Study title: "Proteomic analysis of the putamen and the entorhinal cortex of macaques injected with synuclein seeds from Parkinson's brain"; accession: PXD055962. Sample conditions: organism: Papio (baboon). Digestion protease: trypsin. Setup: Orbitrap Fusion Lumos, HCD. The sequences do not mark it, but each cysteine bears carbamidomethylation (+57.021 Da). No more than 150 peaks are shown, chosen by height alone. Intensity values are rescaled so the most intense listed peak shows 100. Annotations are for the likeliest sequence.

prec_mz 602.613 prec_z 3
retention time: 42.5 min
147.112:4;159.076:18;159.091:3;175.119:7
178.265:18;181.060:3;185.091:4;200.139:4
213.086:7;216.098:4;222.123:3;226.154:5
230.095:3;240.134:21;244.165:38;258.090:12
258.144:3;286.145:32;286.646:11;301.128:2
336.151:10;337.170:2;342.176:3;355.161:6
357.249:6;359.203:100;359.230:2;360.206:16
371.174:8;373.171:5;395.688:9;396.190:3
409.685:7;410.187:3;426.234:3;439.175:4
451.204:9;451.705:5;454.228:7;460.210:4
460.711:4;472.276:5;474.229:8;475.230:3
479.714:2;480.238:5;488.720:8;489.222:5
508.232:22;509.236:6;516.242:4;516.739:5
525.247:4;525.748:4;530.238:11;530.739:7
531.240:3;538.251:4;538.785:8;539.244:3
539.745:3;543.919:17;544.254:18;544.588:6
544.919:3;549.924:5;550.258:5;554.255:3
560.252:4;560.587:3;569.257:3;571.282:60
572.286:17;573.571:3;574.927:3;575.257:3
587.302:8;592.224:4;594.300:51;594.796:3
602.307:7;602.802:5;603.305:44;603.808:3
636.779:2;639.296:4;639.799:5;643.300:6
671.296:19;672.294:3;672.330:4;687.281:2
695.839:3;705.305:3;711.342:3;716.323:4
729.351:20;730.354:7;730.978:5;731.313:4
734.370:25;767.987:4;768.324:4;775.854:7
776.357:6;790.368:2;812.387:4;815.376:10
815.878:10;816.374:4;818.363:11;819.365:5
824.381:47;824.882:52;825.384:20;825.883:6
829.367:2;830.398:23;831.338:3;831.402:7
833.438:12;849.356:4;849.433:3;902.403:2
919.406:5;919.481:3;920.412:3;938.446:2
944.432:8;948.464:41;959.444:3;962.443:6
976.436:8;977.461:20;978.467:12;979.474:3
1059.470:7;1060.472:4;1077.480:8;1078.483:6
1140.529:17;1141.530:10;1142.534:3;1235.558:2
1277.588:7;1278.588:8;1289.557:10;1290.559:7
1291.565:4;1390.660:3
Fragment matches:
175.119	y1
359.203	y3
474.229	y4
571.282	y5
286.145	y5 2+
672.330	y6
729.351	y7
830.398	y8
977.461	y9
1140.529	y10
1277.588	y11
639.296	y11 2+
1390.660	y12
695.839	y12 2+
775.854	y13 2+
824.381	y14 2+
549.924	y14 3+
159.076	b2
829.367	b7
976.436	b8
488.720	b8 2+
1077.480	b9
539.244	b9 2+
1235.558	b11
342.176	y3-NH3
554.255	y5-NH3
711.342	y7-H2O
812.387	y8-H2O
815.376	y14-H2O 2+
479.714	b8-H2O 2+
1059.470	b9-H2O
530.238	b9-H2O 2+
185.091	internal PS
213.086	internal PD
230.095	internal PC-CO
258.090	internal PC
301.128	internal HY
371.174	internal PCI
508.232	internal PCIH
671.296	internal PCIHY
818.363	internal PCIHYF
286.646	y5 2+ iso1
360.206	y3 iso1
475.230	y4 iso1
489.222	b8 2+ iso1
509.236	internal PCIH iso1
530.739	b9-H2O 2+ iso1
531.240	b9-H2O 2+ iso2
539.745	b9 2+ iso1
550.258	y14 3+ iso1
572.286	y5 iso1
639.799	y11 2+ iso1
672.294	internal PCIHY iso1
730.354	y7 iso1
776.357	y13 2+ iso1
815.878	y14-H2O 2+ iso1
816.374	y14-H2O 2+ iso2
819.365	internal PCIHYF iso1
824.882	y14 2+ iso1
825.384	y14 2+ iso2
825.883	y14 2+ iso3
831.402	y8 iso1
978.467	y9 iso1
979.474	y9 iso2
1060.472	b9-H2O iso1
1078.483	b9 iso1
1141.530	y10 iso1
1142.534	y10 iso2
1278.588	y11 iso1
Sequence: SAPCIHYFTGTPDPSR - 0.99
Modified residues: only the fixed ones | Elemental formula: C79H116N22O25S | Intensity explained: 57% | Bonds covered: 13 of 15 | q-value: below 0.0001 | Measured neutral mass: 1804.817 Da | Order not shown by the fragments: S1-A2, P14-S15